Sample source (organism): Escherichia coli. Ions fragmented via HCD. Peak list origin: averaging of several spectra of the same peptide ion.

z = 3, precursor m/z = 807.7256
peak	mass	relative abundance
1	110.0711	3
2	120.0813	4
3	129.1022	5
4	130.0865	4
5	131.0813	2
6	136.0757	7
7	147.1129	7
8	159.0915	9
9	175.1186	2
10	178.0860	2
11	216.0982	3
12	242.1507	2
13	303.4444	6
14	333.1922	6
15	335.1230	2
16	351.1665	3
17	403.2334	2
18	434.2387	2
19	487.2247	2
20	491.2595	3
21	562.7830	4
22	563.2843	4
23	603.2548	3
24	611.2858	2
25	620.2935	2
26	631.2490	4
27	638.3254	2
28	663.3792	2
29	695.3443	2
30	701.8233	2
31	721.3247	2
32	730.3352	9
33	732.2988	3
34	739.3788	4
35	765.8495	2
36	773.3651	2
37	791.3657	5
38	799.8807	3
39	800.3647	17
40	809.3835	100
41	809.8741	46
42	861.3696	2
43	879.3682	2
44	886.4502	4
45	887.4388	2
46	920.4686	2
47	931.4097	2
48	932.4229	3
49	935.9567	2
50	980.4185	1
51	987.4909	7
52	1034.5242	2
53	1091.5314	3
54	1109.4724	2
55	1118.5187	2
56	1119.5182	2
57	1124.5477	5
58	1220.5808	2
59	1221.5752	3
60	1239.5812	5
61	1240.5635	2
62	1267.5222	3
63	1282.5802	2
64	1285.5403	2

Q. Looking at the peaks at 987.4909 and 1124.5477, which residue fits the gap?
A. A gap of 137.0568 fits histidine (H), residue mass 137.0589.

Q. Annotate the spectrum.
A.
147.1129	y1 +K
333.1922	y2 +W
434.2387	y3 +T
491.2595	y4 +G
638.3254	y5 +F
739.3788	y6 +T
886.4502	y7 +F
987.4909	y8 +T
1124.5477	y9 +H
562.7830	y9²⁺
1239.5812	y10 +D
620.2935	y10²⁺
701.8233	y11²⁺ +Y
730.3352	y12²⁺ +G
765.8495	y13²⁺ +A
129.1022	y1-H2O
130.0865	y1-NH3
1221.5752	y10-H2O
611.2858	y10-H2O²⁺
721.3247	y12-H2O²⁺
800.3647	y14-H2O²⁺
216.0982	internal SAG
487.2247	internal HTFT
110.0711	imm H
120.0813	imm F
136.0757	imm Y
159.0915	imm W
563.2843	y9²⁺ iso1
887.4388	y7 iso1

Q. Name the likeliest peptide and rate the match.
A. YERNKISAGYDHTFTFGTWK
Estimated confidence: confident

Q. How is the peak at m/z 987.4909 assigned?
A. The peak at m/z 987.4909 is assigned to y8, which represents the last 8 residues (TFTFGTWK), charge 1+.

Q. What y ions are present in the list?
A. y1, y2, y3, y4, y5, y6, y7, y8, y9, y10, y11, y12 and y13.